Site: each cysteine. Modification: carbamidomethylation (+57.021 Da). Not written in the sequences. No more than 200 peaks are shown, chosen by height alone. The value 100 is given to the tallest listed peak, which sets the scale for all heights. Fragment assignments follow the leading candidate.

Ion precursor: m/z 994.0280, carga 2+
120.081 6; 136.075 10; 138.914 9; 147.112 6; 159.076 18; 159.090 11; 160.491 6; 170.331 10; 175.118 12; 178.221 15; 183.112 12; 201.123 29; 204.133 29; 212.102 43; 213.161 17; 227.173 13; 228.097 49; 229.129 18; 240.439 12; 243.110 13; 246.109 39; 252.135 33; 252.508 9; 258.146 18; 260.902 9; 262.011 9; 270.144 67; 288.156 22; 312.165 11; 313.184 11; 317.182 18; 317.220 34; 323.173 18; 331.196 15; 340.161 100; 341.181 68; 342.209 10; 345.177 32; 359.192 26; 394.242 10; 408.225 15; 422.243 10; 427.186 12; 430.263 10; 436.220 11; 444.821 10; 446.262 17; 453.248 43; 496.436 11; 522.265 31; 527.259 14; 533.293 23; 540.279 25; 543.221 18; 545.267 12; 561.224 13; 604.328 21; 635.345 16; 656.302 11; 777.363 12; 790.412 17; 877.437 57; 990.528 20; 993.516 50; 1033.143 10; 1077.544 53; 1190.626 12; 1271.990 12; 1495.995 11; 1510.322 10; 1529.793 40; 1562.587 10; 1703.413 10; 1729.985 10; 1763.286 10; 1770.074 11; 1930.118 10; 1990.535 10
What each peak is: 147.112 = y1+ +K | 204.133 = y2+ +G | 317.220 = y3+ +I | 446.262 = y4+ +E | 533.293 = y5+ +S | 604.328 = y6+ +A | 790.412 = y7+ +W | 877.437 = y8+ +S | 990.528 = y9+ +I | 1077.544 = y10+ +S | 1190.626 = y11+ +I | 1529.793 = y14+ +PNQ | 201.123 = b2+ +LS | 288.156 = b3+ +S | 359.192 = b4+ +A | 183.112 = b2-H2O+ | 270.144 = b3-H2O+ | 341.181 = b4-H2O+ | 331.196 = a4+ | 228.097 = int(SSA-H2O) | 246.109 = int(SSA) | 258.146 = int(SAV) | 340.161 = int(PNQ) | 345.177 = int(SSAV) | 453.248 = int(PNQI) | 540.279 = int(PNQIS) | 159.090 = W immonium
Putative IDs: {"LSSAVPNQISISWASEIGK": "99%"}
Matched intensity: 55% | Cleavages seen: 15 of 18

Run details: Recorded for this sample: run type: standard. Which fragmentation method? HCD. The sample consists of synthetic peptides.